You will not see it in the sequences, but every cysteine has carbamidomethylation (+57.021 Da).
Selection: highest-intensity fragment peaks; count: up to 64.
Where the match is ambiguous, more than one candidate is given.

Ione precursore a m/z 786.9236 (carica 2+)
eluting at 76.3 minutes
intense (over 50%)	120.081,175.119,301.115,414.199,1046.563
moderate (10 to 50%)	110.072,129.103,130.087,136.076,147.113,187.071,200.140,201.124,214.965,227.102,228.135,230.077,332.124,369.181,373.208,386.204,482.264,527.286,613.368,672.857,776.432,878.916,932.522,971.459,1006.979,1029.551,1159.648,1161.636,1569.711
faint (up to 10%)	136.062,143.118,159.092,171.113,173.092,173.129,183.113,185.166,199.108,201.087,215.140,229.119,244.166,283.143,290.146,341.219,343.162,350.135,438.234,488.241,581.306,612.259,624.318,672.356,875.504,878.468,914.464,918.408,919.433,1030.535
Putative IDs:
1. ADNLINGVYPIIDR - 99%
Mass error: +1.2 ppm | Cleavages seen: 10 of 13 | Protein: Uncharacterized protein (Esi_0012_0107, D8LDI8) | Residues: 82-95 | Organism: Ectocarpus siliculosus | Measured neutral mass: 1571.833 Da
Fragment matches:
mz,ion
301.12,b3
1046.56,y9
414.20,b4
175.12,y1
386.20,y3-NH3
776.43,y6
932.52,y8
136.08,Imm-Y
613.37,y5
1159.65,y10
200.14,int. NL-CO
187.07,b2
201.12,int. ID-CO
228.14,int. NL
527.29,b5
230.08,int. DN
290.15,y2
343.16,int. DNL
875.50,y7
341.22,int. NLI
229.12,int. ID

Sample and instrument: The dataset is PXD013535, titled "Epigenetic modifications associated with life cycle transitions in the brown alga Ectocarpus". Taxon: Ectocarpus siliculosus. Conditions of this sample: strain: Ec32; material: histones from isolated nuclei; extract: acid-extracted histones, SDS-PAGE gel band, protease digest. Enzyme used for proteolysis: trypsin. Fragment spectra were generated by HCD and measured on Q Exactive HF-X.